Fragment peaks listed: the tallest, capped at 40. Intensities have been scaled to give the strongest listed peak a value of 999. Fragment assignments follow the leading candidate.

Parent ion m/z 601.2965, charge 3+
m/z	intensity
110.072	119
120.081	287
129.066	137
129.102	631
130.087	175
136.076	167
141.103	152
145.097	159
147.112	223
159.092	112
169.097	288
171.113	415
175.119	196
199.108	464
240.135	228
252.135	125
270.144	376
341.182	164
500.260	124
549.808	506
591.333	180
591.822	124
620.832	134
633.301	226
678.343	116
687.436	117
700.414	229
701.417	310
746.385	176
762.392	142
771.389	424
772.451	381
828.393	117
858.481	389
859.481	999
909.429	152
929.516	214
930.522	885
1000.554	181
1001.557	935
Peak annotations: imm F 120.081, y1-H2O 129.102, y1-NH3 130.087, y1 147.112, b5-H2O 500.260, b6 633.301, b7 746.385, y6 762.392, b14 2+ 828.393, y7 909.429
ID: KFGGQDIFM[Oxidation]TEEQKK
Confidence in the match: fairly confident, 90%
Next best: -
PTMs: oxidation on M9 | Formula: C79H124N20O26S | Theoretical neutral mass: 1800.8716 Da | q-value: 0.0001
Looks chimeric with: TPAASAVNLAGAR (2+), giving y1 175.119, b2 199.108, b3 270.144, b4 341.182, y7 700.414, y9 858.481, y10 929.516, y11 1000.554

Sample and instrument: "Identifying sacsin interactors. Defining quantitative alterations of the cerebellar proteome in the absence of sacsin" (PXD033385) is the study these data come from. Species listed for the study: Homo sapiens and Mus musculus. Sample conditions: strain: C57BL/6; material: cerebellum; genotype: Sacs knockout; extract: whole tissue lysate (8 M urea); method: Orbitrap Exploris 480. The peptides come from proteins digested with trypsin. The method of fragmentation was HCD.